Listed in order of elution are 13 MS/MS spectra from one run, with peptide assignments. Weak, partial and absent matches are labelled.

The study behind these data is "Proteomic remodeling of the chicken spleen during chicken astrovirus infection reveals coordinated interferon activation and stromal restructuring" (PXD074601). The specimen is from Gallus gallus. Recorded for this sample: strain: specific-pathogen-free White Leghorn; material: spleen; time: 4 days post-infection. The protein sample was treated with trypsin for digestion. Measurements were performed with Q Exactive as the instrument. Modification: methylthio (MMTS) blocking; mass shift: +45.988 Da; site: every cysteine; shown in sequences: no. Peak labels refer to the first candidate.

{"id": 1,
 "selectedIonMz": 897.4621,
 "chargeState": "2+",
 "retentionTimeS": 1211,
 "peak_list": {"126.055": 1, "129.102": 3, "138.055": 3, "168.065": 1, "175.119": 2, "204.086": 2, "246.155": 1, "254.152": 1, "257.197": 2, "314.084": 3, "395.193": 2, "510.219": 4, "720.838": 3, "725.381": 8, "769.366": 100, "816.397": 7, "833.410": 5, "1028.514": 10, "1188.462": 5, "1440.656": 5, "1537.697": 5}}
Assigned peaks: 175.119 [y1 +R]; 246.155 [y2 +A]; 1028.514 [y11]; 1440.656 [y15]; 720.838 [y15^2]; 769.366 [y16^2 +P]; 833.410 [y17^2 +K]; 257.197 [b2 +KK]; 395.193 [int(PPAE)]; 510.219 [int(PPAEN(+0.98))]
Match: KKPPAEN(+0.98)GSASTPAPNAR
ID confidence: 0.80
Not ruled out: none of these 0.20

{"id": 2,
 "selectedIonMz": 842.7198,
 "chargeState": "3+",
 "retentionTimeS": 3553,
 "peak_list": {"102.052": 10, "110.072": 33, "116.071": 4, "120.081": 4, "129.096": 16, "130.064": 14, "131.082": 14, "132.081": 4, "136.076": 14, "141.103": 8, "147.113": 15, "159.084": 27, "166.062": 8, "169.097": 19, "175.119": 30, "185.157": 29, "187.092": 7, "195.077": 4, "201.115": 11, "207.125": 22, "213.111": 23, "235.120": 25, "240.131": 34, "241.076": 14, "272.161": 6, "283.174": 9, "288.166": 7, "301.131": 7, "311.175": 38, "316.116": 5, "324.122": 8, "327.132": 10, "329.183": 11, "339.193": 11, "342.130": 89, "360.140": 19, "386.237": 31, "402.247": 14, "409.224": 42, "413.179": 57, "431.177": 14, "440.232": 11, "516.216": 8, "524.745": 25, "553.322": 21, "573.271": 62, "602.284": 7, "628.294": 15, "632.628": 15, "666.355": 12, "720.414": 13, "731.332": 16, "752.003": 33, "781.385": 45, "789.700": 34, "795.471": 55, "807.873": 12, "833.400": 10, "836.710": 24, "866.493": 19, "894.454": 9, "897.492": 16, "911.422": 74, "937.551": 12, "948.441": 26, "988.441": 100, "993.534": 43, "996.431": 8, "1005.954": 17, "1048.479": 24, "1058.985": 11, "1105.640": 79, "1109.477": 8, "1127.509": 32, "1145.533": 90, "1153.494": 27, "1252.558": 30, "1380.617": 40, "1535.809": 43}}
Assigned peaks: 175.119 [y1 +R]; 409.224 [y3 +YA]; 911.422 [y8]; 1048.479 [y9 +H]; 524.745 [y9^2]; 1145.533 [y10 +P]; 573.271 [y10^2]; 948.441 [y16^2]; 1005.954 [y17^2 +D]; 1127.509 [y19^2 +GW]; 752.003 [y19^3]; 789.700 [y20^3 +L]; 272.161 [b3 +SAL]; 329.183 [b4 +G]; 1153.494 [b10]; 1252.558 [b11 +V]; 1380.617 [b12 +Q]; 807.873 [b14^2 +PH]; 1058.985 [b19^2]; 628.294 [y11-18^2]; 311.175 [b4-18]; 131.082 [a2]; 836.710 [parent-17^3]; 110.072 [immonium H]; 136.076 [immonium Y]
Match: SALGWDHQEEVQPHASQTDYAR as its M+1 isotope
ID confidence: 0.99
Not ruled out: none close
Elemental formula: C108H157N33O38; Bonds covered: 12 of 21

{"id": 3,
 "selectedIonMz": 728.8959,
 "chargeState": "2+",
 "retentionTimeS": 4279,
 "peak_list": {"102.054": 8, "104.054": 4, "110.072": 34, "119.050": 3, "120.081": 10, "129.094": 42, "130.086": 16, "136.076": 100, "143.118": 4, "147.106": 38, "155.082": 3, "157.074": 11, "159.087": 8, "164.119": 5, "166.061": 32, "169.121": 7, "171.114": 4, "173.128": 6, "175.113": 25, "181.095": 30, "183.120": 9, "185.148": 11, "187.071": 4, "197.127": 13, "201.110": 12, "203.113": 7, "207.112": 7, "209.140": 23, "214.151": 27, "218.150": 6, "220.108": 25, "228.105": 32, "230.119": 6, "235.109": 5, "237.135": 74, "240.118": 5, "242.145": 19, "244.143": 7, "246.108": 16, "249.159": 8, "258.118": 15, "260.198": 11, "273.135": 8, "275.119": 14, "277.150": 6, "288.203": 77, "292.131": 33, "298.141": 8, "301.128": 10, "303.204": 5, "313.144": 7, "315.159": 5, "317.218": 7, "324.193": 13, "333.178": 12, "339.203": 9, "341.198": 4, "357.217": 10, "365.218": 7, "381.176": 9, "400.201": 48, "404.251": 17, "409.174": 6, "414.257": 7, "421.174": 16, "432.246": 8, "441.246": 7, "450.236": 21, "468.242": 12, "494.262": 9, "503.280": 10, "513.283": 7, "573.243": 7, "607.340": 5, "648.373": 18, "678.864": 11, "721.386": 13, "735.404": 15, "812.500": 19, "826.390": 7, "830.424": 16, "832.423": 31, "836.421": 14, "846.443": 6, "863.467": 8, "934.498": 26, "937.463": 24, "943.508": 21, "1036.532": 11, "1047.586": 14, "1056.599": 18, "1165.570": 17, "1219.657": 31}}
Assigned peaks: 333.178 [y3 +GEK]; 432.246 [y4 +V]; 503.280 [y5 +A]; 830.424 [y8 +TPE]; 943.508 [y9 +L]; 1056.599 [y10 +I]; 1219.657 [y11 +Y]; 678.864 [y12^2 +H]; 237.135 [b2 +VH]; 400.201 [b3 +Y]; 513.283 [b4 +I]; 130.086 [y1-17]; 209.140 [a2]; 298.141 [int(PEA)]; 102.054 [immonium E]; 110.072 [immonium H]; 136.076 [immonium Y]
Match: VHYILTPEAVGEK as its M+1 isotope
ID confidence: 0.99
Not ruled out: none close
Elemental formula: C67H106N16O20; Bonds covered: 8 of 12

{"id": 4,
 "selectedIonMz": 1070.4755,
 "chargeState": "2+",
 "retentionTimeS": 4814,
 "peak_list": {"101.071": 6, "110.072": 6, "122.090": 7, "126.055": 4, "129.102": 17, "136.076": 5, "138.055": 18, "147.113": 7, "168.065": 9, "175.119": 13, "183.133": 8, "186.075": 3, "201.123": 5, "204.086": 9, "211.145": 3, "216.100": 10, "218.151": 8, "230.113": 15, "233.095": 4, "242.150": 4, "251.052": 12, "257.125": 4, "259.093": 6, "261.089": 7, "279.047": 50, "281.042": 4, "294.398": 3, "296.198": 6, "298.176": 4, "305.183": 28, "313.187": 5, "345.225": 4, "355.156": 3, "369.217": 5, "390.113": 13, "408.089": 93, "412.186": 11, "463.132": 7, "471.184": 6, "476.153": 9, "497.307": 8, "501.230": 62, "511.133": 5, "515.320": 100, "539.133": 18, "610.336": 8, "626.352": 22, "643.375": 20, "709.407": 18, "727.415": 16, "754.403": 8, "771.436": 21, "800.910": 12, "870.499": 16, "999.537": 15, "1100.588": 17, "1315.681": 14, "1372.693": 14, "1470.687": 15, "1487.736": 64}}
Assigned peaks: 147.113 [y1 +K]; 218.151 [y2 +A]; 305.183 [y3 +S]; 515.320 [y5 +PL]; 643.375 [y6 +Q]; 771.436 [y7 +Q]; 870.499 [y8 +V]; 999.537 [y9 +E]; 1100.588 [y10 +T]; 1315.681 [y12 +SQ]; 1372.693 [y13 +G]; 1487.736 [y14 +N(+0.98)]; 800.910 [y15^2 +L]; 279.047 [b2 +CE]; 408.089 [b3 +E]; 539.133 [b4 +M]; 129.102 [y1-18]; 201.123 [y2-17]; 497.307 [y5-18]; 626.352 [y6-17]; 754.403 [y7-17]; 1470.687 [y14-17]; 251.052 [a2]; 511.133 [a4]; 211.145 [int(PL)]; 230.113 [int(QT)]; 233.095 [int(EM-28)]; 257.125 [int(QQ)]; 259.093 [int(EE)]; 261.089 [int(EM)]; 298.176 [int(PLS)]; 101.071 [immonium Q]
Match: CEEMLN(+0.98)GSQTEVQQPLSAK as its M+1 isotope
ID confidence: 0.90
Not ruled out: none close
Elemental formula: C86H143N23O34S3; Bonds covered: 15 of 18

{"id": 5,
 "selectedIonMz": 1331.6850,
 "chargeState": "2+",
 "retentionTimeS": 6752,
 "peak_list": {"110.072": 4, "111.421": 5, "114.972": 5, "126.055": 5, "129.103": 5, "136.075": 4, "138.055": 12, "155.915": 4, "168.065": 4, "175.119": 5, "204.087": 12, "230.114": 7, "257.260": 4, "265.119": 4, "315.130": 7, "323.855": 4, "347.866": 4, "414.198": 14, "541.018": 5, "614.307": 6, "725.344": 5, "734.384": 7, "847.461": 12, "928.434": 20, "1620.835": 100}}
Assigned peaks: 734.384 [y6]; 847.461 [y7 +L]; 1620.835 [y14]; 414.198 [b4]; 614.307 [b6 +VT]; 928.434 [b9 +QEG]; 129.103 [y1-18]; 725.344 [b7-17]; 230.114 [int(TQ)]; 265.119 [int(TY)]; 315.130 [int(AQD)]; 136.075 [immonium Y]
Match: VAQDVTQEGIPVANTYQLNQTIMK as its M+1 isotope
ID confidence: 0.90
Not ruled out: none close
Elemental formula: C115H189N31O39S; Bonds covered: 6 of 23

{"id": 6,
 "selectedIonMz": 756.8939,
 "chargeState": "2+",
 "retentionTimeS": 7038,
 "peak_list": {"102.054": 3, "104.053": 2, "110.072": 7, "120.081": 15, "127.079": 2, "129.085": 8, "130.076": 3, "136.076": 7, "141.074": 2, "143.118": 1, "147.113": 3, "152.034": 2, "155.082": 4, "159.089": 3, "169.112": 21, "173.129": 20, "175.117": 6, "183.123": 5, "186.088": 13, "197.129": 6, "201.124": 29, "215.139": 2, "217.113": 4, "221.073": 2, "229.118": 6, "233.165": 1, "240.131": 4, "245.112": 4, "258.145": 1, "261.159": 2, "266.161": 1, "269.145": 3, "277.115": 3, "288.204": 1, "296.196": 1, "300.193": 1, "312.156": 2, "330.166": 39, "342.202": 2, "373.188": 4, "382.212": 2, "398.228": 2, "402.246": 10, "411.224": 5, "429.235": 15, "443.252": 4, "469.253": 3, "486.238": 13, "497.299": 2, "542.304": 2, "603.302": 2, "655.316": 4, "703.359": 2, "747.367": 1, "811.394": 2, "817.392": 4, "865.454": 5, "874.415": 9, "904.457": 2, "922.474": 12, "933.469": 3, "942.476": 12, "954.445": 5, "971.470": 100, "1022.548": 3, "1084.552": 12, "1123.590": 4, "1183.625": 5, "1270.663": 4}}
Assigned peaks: 175.117 [y1 +R]; 288.204 [y2 +L]; 402.246 [y3 +N]; 703.359 [y5 +WD]; 817.392 [y7 +GG]; 874.415 [y8 +G]; 971.470 [y9 +P]; 486.238 [y9^2]; 1084.552 [y10 +L]; 1183.625 [y11 +V]; 201.124 [b2 +SL]; 330.166 [b3 +E]; 429.235 [b4 +V]; 954.445 [y9-17]; 312.156 [b3-18]; 411.224 [b4-18]; 173.129 [a2]; 155.082 [int(PG)]; 229.118 [int(EV)]; 342.202 [int(LEV)]; 102.054 [immonium E]; 159.089 [immonium W]
Match: SLEVLPGGGWDNLR
ID confidence: 0.99
Not ruled out: none close
Elemental formula: C67H105N19O21; Bonds covered: 10 of 13

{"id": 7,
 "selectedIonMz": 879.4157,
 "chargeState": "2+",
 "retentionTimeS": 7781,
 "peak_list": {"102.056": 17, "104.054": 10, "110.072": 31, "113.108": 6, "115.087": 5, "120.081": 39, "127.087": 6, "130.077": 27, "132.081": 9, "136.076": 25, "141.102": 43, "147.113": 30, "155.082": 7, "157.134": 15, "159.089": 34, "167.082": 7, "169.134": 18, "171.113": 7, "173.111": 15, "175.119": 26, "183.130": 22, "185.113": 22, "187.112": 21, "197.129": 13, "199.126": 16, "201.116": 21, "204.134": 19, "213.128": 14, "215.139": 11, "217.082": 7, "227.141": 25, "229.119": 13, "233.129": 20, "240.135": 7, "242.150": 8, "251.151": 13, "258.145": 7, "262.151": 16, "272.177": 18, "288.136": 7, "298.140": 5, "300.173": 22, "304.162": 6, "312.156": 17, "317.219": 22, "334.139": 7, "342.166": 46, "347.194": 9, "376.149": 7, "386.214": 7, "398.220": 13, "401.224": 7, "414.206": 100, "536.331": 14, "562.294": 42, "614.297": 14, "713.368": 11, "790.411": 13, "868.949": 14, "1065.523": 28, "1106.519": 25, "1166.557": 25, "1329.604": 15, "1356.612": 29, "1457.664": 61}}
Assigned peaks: 304.162 [y2 +RE]; 614.297 [y4 +FY]; 713.368 [y5 +V]; 1106.519 [y8 +TEY]; 1356.612 [y10 +SY]; 1457.664 [y11 +T]; 300.173 [b2 +IW]; 401.224 [b3 +T]; 272.177 [a2]; 102.056 [immonium E]; 120.081 [immonium F]; 136.076 [immonium Y]; 159.089 [immonium W]
Match: IWTSYTEYVFYRE as its M+1 isotope
ID confidence: 0.99
Not ruled out: none close
Elemental formula: C85H113N17O24; Bonds covered: 6 of 12

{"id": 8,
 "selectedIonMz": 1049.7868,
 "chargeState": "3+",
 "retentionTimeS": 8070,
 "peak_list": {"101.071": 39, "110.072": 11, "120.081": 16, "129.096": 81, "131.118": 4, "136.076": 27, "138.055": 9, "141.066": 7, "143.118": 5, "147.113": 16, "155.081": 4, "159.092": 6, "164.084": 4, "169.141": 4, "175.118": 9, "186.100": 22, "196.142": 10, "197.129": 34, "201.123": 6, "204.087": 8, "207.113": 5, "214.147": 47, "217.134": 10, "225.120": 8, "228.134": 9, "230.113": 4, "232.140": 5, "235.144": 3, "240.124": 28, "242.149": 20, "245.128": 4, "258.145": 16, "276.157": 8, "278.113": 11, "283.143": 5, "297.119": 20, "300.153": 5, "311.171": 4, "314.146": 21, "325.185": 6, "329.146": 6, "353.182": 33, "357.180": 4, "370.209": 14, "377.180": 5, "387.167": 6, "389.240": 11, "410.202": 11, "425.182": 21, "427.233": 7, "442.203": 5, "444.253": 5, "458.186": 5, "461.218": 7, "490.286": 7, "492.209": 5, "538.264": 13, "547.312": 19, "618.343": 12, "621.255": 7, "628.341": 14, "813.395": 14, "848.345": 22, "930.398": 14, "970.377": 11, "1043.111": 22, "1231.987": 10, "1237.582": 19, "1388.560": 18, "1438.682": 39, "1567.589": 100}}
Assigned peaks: 147.113 [y1 +K]; 276.157 [y2 +E]; 389.240 [y3 +L]; 490.286 [y4 +T]; 547.312 [y5 +G]; 618.343 [y6 +A]; 930.398 [y8 +CY]; 1567.589 [y13]; 848.345 [y14^2 +K]; 970.377 [y16^2 +DE]; 1231.987 [y20^2]; 1388.560 [y23^2 +GQQ]; 242.149 [b2 +QL]; 370.209 [b3 +Q]; 427.233 [b4 +G]; 258.145 [y2-18]; 225.120 [b2-17]; 353.182 [b3-17]; 410.202 [b4-17]; 538.264 [b5-17]; 813.395 [b7-17]; 101.071 [a1]; 1043.111 [parent-18^3]; 217.134 [int(PF-28)]; 230.113 [int(AGT)]; 245.128 [int(PF)]; 278.113 [int(YN)]; 314.146 [int(QGQ)]; 329.146 [int(NVD)]; 377.180 [int(YNV)]; 425.182 [int(FYN)]; 442.203 [int(QGQQ)]; 458.186 [int(NVDE)]; 492.209 [int(YNVD)]; 120.081 [immonium F]; 136.076 [immonium Y]
Match: QLQGQQFYNVDEKPFCEDCYAGTLEK as its M+2 isotope
ID confidence: 0.98
Not ruled out: none close
Elemental formula: C136H201N33O45S4; Bonds covered: 14 of 25

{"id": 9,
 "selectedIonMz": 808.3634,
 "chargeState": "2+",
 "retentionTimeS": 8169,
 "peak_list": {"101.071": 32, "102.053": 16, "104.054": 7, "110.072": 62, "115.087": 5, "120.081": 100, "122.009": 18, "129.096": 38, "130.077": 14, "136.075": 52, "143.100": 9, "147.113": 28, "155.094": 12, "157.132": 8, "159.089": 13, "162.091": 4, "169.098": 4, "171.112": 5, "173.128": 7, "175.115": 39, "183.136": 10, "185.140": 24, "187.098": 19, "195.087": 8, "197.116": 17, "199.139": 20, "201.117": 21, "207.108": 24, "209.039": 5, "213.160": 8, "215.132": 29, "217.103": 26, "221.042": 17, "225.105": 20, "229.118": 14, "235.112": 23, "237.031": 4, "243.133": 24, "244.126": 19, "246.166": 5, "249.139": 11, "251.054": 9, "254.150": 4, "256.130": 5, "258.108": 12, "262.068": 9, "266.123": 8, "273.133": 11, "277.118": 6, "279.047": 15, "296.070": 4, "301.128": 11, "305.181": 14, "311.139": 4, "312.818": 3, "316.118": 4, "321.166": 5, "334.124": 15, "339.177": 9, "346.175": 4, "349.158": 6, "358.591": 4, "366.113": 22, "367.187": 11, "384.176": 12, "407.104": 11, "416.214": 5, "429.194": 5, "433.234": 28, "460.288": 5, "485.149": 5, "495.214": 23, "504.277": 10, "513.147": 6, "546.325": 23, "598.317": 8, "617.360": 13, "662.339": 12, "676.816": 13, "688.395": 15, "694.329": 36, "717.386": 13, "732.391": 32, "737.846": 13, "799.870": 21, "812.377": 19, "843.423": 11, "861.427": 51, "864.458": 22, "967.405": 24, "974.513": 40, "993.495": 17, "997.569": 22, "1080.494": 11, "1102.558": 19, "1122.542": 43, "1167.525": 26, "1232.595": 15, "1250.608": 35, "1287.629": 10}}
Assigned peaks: 147.113 [y1 +K]; 305.181 [y3 +AS]; 433.234 [y4 +Q]; 546.325 [y5 +L]; 732.391 [y7 +AD]; 861.427 [y8 +E]; 974.513 [y9 +L]; 1102.558 [y10 +Q]; 235.112 [b2 +FS]; 513.147 [b4 +CE]; 416.214 [y4-17]; 843.423 [y8-18]; 485.149 [a4]; 407.104 [int(CEQ)]; 101.071 [immonium Q]; 120.081 [immonium F]
Match: FSCEQLEADLQASK as its M+1 isotope
ID confidence: 0.98
Not ruled out: none close
Elemental formula: C67H107N17O25S2; Bonds covered: 9 of 13

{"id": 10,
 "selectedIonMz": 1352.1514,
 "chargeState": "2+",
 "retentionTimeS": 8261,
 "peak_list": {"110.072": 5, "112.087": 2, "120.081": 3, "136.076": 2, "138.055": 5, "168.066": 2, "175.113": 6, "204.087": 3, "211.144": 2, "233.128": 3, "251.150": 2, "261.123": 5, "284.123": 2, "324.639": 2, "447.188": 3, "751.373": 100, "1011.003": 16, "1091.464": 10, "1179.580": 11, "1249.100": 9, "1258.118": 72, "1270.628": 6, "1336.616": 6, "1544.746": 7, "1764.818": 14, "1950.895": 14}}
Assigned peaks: 751.373 [y7]; 1179.580 [y11]; 1544.746 [y14 +HLD]; 1011.003 [y18^2]; 1258.118 [y22^2]; 284.123 [b3 +ADP]; 447.188 [b4 +Y]; 1950.895 [b17]; 1249.100 [y22-18^2]; 211.144 [int(PI)]; 233.128 [int(PY-28)]; 251.150 [int(IH)]; 261.123 [int(PY)]; 110.072 [immonium H]; 112.087 [immonium R-17]; 120.081 [immonium F]; 136.076 [immonium Y]
Match: ADPYFSPIHEHLDSLLDPSSFTGR as its M+2 isotope
ID confidence: 0.90
Not ruled out: none close
Elemental formula: C122H177N31O39; Bonds covered: 7 of 23

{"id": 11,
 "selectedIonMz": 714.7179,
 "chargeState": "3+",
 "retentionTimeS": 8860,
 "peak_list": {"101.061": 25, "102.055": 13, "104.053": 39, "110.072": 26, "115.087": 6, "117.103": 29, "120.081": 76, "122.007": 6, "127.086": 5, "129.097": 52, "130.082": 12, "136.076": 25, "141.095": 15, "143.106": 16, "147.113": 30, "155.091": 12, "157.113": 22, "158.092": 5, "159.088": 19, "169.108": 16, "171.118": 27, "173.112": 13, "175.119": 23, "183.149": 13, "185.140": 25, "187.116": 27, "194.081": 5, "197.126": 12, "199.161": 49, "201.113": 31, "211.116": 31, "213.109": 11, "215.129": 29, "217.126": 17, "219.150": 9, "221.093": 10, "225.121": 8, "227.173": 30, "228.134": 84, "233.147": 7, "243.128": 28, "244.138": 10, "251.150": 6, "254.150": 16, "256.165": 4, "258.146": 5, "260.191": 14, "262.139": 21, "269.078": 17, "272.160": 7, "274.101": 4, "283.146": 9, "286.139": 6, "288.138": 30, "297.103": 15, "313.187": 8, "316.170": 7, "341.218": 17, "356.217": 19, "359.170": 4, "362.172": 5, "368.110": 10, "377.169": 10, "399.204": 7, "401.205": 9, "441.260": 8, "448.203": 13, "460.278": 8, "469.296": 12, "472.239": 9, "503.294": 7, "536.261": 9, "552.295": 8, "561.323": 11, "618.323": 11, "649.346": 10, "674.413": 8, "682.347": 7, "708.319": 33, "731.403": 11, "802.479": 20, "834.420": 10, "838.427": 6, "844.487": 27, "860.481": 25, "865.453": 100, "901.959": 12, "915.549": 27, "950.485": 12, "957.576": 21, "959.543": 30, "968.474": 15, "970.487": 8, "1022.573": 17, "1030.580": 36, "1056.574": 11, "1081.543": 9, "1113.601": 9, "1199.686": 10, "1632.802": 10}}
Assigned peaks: 147.113 [y1 +K]; 262.139 [y2 +D]; 377.169 [y3 +D]; 448.203 [y4 +A]; 708.319 [y6 +PY]; 968.474 [y8 +FL]; 865.453 [y15^2]; 228.134 [b2 +VQ]; 341.218 [b3 +I]; 313.187 [int(QIA)]; 399.204 [int(PPGF)]; 536.261 [int(PPGFH)]; 552.295 [int(PGFHI)]; 649.346 [int(PPGFHI)]; 110.072 [immonium H]; 120.081 [immonium F]; 136.076 [immonium Y]
Match: VQIAPPGFHIIFLPYADDK as its M+1 isotope
ID confidence: 0.99
Not ruled out: none close
Elemental formula: C104H153N23O26; Bonds covered: 9 of 18

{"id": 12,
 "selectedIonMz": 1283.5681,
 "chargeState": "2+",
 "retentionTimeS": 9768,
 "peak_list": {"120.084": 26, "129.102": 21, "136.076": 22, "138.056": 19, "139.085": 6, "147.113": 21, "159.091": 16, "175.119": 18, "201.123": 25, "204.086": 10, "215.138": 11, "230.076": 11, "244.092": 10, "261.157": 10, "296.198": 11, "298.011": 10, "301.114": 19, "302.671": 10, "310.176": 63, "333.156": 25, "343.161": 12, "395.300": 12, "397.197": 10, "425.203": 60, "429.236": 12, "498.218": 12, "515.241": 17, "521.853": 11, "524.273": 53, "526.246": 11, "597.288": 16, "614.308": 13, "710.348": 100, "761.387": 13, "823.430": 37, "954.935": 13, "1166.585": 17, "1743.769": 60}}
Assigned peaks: 147.113 [y1 +K]; 310.176 [y2 +Y]; 425.203 [y3 +D]; 524.273 [y4 +V]; 710.348 [y5 +W]; 823.430 [y6 +L]; 201.123 [b2 +VT]; 429.236 [b4 +LD]; 614.308 [b6 +NA]; 761.387 [b7 +F]; 129.102 [y1-18]; 296.198 [b3-18]; 526.246 [b5-17]; 597.288 [b6-17]; 215.138 [int(TL)]; 230.076 [int(DN)]; 244.092 [int(EN)]; 301.114 [int(DNA)]; 333.156 [int(NAF)]; 343.161 [int(LDN)]; 136.076 [immonium Y]; 159.091 [immonium W]
Match: VTLDNAFMENCDENVLWVDYK as its M+2 isotope
ID confidence: 0.90
Not ruled out: VTLDNAFMENCDEN(+0.98)VLWVDYK as its M+1 isotope 0.05
Elemental formula: C112H166N26O37S3; Bonds covered: 10 of 20

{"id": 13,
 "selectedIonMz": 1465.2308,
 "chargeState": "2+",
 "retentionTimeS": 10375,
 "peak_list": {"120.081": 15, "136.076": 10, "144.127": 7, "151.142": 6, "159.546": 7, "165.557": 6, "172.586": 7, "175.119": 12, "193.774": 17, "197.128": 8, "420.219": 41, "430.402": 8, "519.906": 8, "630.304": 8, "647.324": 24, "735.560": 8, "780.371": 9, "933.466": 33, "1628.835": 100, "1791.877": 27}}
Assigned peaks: 175.119 [y1 +R]; 420.219 [y4 +GST]; 933.466 [y8]; 1628.835 [y15]; 1791.877 [y16 +Y]; 647.324 [b6]; 197.128 [int(PV)]; 120.081 [immonium F]; 136.076 [immonium Y]
Match: ATLVCLINDFYPSPVTVDWVIDGSTR as its M+2 isotope
ID confidence: 0.60
Not ruled out: none of these 0.40